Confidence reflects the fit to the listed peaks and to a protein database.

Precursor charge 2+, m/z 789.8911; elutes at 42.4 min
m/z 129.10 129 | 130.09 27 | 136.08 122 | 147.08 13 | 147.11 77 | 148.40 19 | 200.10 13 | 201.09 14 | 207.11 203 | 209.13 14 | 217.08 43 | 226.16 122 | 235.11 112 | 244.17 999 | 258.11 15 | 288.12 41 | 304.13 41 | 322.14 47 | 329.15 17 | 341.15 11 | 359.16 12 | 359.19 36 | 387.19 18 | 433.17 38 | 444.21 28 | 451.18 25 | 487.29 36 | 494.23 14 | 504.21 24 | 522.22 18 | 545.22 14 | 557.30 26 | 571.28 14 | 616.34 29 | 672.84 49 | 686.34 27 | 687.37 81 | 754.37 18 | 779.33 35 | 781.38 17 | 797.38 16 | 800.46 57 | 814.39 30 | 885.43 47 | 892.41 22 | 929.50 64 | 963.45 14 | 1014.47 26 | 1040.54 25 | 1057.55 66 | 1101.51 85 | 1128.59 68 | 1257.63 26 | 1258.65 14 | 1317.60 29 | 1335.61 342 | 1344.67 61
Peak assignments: 147.11 [y1] | 244.17 [y2] | 359.19 [y3] | 487.29 [y4] | 616.34 [y5] | 687.37 [y6] | 800.46 [y7] | 929.50 [y8] | 1057.55 [y9] | 1128.59 [y10] | 1257.63 [y11] | 1344.67 [y12] | 672.84 [y12++] | 754.37 [y13++] | 235.11 [b2] | 322.14 [b3] | 451.18 [b4] | 522.22 [b5] | 779.33 [b7] | 892.41 [b8] | 963.45 [b9] | 1335.61 [b12] | 129.10 [y1-H2O] | 130.09 [y1-NH3] | 226.16 [y2-H2O] | 1040.54 [y9-NH3] | 304.13 [b3-H2O] | 433.17 [b4-H2O] | 504.21 [b5-H2O] | 1317.60 [b12-H2O] | 207.11 [a2] | 494.23 [a5] | 781.38 [p-NH3++] | 200.10 [int(AQ)] | 201.09 [int(EA)] | 217.08 [int(SE)] | 258.11 [int(QE)] | 288.12 [int(SEA)] | 329.15 [int(EAQ)] | 136.08 [imm(Y)]
Match: AYSEAQEIAEKDPK (prob. 0.99)
PTMs: none
Monoisotopic mass: 1577.7573 Da
Species: Nematostella vectensis
Observed mass: 1577.768 Da

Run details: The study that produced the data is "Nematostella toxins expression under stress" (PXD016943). Organism(s): Nematostella vectensis. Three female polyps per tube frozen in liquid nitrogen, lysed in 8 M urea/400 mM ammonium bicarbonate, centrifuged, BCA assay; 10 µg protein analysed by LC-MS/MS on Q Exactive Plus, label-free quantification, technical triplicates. The sample: material: whole polyps (3 females pooled); strain: North Carolina population; treatment: control (20 °C, normal conditions). The proteins had been digested by trypsin. The peptide ions were fragmented by HCD.